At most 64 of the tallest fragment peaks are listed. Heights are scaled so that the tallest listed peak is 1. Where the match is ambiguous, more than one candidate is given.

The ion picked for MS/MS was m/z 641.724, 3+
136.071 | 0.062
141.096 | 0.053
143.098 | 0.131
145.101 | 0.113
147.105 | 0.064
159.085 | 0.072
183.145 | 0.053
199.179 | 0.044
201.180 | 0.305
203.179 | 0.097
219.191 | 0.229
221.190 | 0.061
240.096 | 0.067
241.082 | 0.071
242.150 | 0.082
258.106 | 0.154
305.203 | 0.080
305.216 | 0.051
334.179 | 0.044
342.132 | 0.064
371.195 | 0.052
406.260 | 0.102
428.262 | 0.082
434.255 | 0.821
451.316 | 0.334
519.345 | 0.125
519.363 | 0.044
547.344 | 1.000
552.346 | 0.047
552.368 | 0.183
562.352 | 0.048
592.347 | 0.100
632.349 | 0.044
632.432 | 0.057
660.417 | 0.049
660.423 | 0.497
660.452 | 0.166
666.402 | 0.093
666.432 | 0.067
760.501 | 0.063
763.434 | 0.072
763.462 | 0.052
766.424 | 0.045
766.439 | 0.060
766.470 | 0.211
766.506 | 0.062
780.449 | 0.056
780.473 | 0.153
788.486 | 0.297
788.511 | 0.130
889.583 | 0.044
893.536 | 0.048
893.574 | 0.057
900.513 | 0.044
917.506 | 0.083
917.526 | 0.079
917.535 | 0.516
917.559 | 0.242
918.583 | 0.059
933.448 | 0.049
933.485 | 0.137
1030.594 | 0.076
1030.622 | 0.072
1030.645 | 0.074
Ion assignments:
ion	m/z
y1	451.316
y2	552.368
y3	666.402
y4	780.449
y5	893.536
b1	434.255
b2	547.344
b3	660.423
b4	788.486
b5	917.526
b6	1030.622
y4-NH3	763.434
b5-NH3	900.513
a1	406.260
a2	519.345
a3	632.432
internal LQ	242.150
internal LQE	371.195
What it could be: {"[iTRAQ8plex]-EILQEIINNTK[iTRAQ8plex]": 0.99}
Elemental formula: C71[13C]14H147N21[15N]2O26; Share of listed intensity explained: 47%; Measured neutral mass: 1922.150 Da

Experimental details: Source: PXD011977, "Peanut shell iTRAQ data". Organism: Arachis hypogaea. Recorded for this sample: run type: fraction series; material: shell; extract: high-pH reversed-phase peptide fraction; itraq channels: mixed treatment conditions. The protease here was trypsin. These spectra were measured on TripleTOF 5600.